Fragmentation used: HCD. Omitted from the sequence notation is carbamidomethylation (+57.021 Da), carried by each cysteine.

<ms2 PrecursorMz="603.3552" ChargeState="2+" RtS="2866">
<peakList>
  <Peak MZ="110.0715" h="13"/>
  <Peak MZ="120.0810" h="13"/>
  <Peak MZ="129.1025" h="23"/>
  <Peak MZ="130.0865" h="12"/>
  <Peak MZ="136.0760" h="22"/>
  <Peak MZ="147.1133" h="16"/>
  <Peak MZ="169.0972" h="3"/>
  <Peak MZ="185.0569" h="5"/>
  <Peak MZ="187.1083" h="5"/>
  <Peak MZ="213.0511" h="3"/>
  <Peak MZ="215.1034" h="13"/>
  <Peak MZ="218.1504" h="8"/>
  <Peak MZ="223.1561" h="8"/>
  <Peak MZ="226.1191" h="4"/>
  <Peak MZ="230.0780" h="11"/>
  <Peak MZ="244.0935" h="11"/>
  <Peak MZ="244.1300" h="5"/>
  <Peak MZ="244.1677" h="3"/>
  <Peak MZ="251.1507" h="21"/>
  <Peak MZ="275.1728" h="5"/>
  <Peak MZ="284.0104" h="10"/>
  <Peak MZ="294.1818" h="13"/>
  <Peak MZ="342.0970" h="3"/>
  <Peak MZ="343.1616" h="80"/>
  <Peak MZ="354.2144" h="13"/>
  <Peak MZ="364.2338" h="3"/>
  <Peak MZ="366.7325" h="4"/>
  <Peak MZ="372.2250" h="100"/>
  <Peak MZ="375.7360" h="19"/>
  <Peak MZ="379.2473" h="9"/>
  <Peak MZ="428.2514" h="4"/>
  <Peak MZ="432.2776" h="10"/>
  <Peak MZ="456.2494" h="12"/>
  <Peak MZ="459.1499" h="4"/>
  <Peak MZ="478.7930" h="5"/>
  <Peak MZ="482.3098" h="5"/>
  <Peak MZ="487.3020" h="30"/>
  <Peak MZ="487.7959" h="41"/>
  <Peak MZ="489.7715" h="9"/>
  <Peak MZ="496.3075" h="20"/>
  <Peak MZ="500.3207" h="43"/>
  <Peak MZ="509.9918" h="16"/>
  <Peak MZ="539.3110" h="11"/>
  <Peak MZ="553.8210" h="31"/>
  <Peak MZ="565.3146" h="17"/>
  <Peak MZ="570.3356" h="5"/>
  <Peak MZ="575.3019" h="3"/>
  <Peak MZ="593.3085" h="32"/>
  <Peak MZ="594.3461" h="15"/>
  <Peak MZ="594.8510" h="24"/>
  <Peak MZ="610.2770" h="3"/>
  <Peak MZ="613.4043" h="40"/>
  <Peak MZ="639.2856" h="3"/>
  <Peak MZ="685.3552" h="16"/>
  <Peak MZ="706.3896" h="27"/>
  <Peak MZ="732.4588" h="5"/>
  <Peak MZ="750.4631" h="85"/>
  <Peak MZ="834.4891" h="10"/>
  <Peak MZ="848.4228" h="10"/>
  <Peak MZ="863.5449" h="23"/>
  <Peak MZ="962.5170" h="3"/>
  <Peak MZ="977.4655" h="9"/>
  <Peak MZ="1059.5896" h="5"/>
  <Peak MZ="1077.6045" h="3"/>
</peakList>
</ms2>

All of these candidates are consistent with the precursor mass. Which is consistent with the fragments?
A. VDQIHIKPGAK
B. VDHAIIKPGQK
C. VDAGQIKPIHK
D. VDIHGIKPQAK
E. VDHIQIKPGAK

The answer is VDQIHIKPGAK, option A. Compare the matched b and y ions: 19 for A, 6 for B, 8 for C, 6 for D and 13 for E.

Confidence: 0.99
Annotation: 110.0715 -> Imm-H, 129.1025 -> y1-H2O, 130.0865 -> y1-NH3, 147.1133 -> y1, 187.1083 -> a2, 215.1034 -> b2, 218.1504 -> y2, 223.1561 -> int IH-CO, 226.1191 -> int PGA, 244.0935 -> int DQ, 251.1507 -> int IH, 275.1728 -> y3, 343.1616 -> b3, 354.2144 -> y4-H2O, 364.2338 -> int IHI, 372.2250 -> y4, 375.7360 -> y7++, 379.2473 -> int HIK, 428.2514 -> a4, 432.2776 -> y8++, 456.2494 -> b4, 487.7959 -> y9-NH3++, 496.3075 -> y9++, 500.3207 -> y5, 553.8210 -> y10++, 565.3146 -> a5, 593.3085 -> b5, 594.3461 -> precursor-H2O++, 613.4043 -> y6, 706.3896 -> b6, 750.4631 -> y7, 834.4891 -> b7, 863.5449 -> y8, 1059.5896 -> b10